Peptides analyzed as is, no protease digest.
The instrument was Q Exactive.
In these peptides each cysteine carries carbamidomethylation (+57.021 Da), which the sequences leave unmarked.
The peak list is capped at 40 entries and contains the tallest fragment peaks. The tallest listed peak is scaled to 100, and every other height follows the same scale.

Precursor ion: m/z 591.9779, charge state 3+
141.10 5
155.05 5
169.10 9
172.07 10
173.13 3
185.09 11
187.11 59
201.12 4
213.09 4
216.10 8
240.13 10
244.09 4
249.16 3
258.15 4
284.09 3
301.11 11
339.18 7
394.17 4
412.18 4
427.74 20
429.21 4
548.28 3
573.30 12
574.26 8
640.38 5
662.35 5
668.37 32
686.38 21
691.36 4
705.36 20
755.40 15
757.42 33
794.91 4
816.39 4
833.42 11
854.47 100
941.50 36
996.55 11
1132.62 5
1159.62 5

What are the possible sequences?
{"GNEKYLQSPALRTEPA": 0.99}

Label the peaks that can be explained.
* 155.05 = b2-NH3
* 169.10 = y2-H2O
* 172.07 = b2
* 185.09 = int(SP)
* 187.11 = y2
* 216.10 = int(QS)
* 240.13 = int(EK-H2O)
* 244.09 = int(NE)
* 258.15 = int(EK)
* 284.09 = b3-NH3
* 301.11 = b3
* 412.18 = b4-NH3
* 427.74 = y8++
* 429.21 = b4
* 573.30 = y5
* 574.26 = b5-H2O
* 668.37 = y6-H2O
* 686.38 = y6
* 705.36 = b6
* 757.42 = y7
* 816.39 = b7-NH3
* 833.42 = b7
* 854.47 = y8
* 941.50 = y9

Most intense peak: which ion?
The ion at m/z 854.47 is y8, corresponding to the last 8 residues (PALRTEPA), charge 1+.

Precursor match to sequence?
The error is +3.5 ppm, given a calculated m/z of 591.9758.

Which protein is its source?
Interferon alpha/beta receptor 1 (Ifnar1, P33896, Mus musculus), residues 572 to 587; it is shared, with other genes numbering 1.